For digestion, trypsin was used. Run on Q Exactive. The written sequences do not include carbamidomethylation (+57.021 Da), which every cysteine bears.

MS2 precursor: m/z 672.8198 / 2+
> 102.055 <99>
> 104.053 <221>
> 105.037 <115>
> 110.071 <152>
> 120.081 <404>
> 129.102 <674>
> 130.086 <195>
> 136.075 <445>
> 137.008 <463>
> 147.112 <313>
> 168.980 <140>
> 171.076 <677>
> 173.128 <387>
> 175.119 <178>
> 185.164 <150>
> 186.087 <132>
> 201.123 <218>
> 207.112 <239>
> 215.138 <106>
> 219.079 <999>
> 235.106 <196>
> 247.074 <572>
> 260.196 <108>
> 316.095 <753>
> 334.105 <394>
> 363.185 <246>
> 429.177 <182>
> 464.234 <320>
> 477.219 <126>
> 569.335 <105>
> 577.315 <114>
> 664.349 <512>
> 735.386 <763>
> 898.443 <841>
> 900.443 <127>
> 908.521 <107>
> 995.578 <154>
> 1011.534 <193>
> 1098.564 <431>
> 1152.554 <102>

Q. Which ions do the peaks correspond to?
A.
- 147.112: y1
- 363.185: y3
- 464.234: y4
- 577.315: y5
- 664.349: y6
- 735.386: y7
- 898.443: y8
- 1011.534: y9
- 1098.564: y10
- 247.074: b2
- 334.105: b3
- 129.102: y1-H2O
- 130.086: y1-NH3
- 316.095: b3-H2O
- 429.177: b4-H2O
- 219.079: a2
- 173.128: int. SL-CO
- 201.123: int. SL
- 207.112: int. YA-CO
- 215.138: int. LT
- 235.106: int. YA
- 102.055: imm. E
- 104.053: imm. M
- 136.075: imm. Y

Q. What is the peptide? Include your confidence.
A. {"DMSLYASLTSEK": "99%"}